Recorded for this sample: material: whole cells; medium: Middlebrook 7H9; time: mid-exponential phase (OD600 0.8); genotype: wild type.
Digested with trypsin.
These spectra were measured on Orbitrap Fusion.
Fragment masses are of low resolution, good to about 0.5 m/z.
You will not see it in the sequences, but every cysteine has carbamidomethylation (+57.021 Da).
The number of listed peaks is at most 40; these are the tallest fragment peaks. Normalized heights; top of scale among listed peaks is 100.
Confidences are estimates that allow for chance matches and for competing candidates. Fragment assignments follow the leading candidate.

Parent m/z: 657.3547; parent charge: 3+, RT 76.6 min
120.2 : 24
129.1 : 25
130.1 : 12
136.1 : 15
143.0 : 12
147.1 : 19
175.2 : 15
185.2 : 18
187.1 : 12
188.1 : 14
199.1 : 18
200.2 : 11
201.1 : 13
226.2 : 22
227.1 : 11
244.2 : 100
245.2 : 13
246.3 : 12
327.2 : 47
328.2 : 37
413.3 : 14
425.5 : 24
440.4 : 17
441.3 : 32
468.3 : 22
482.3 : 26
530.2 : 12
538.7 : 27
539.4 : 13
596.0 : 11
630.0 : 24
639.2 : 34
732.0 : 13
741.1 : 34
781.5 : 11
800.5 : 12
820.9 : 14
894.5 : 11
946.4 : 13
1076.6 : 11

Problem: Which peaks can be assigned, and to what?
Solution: 147.1 [y1 +K]; 244.2 [y2 +P]; 781.5 [y7]; 894.5 [y8 +L]; 820.9 [y14^2]; 468.3 [b4]; 482.3 [b8^2]; 1076.6 [b9 +L]; 538.7 [b9^2]; 639.2 [b11^2 +LS]; 741.1 [b13^2 +FG]; 129.1 [y1-H2O]; 199.1 [b2-NH3]; 630.0 [b11-H2O^2]; 732.0 [b13-H2O^2]; 188.1 [a2]; 120.2 [imm(F)]

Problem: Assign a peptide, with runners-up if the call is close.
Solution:
#1 NTDHRPEILLSFGFVPK: confident

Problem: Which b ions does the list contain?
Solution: b4, b8, b9, b11 and b13.

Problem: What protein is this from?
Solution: Methylenetetrahydrofolate reductase (MSMEI_6470, I7GG10), residues 191 to 207.

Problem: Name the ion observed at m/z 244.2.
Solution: The peak at m/z 244.2 is the ion y2, which here means the last 2 residues (PK), charge 1+.